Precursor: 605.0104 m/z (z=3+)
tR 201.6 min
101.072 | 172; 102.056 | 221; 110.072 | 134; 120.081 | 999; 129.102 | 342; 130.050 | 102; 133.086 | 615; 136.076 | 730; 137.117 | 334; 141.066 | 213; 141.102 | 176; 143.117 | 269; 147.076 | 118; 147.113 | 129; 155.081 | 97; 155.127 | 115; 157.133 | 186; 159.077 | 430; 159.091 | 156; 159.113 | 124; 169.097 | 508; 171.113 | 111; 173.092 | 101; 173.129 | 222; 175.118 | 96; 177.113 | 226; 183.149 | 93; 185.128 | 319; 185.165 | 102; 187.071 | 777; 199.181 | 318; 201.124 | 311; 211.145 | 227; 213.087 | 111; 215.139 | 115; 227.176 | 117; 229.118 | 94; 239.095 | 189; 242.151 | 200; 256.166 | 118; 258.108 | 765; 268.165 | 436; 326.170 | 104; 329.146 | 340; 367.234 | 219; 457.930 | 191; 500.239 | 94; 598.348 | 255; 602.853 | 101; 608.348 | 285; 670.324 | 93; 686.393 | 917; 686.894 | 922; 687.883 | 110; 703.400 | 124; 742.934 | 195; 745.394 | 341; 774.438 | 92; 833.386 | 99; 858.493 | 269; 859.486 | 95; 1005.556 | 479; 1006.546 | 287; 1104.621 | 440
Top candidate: GEAALPAVVFLHGLFGSK (very high, 99%)
Calculated monoisotopic mass: 1811.9934 Da | Error: +8.8 ppm | Species: Homo sapiens | Measured neutral mass: 1812.009 Da | Order not fixed by the main ion series: G1-E2, P6-V8, G13-S17
Peak assignments: 120.081 = immonium F; 686.894 = y_13++ isotope; 686.393 = y_13++; 187.071 = b_2+; 258.108 = b_3+; 1005.556 = y_9+; 1104.621 = y_10+; 268.165 = int. PAV; 159.077 = a_2+; 129.102 = y_1-H2O+; 745.394 = y_7+; 329.146 = b_4+; 608.348 = y_6+; 858.493 = y_8+; 102.056 = immonium E; 367.234 = int. PAVV; 742.934 = y_14++; 110.072 = immonium H; 147.113 = y_1+; 256.166 = int. AAL

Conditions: Biological source: Homo sapiens. The experiment used HCD for fragmentation.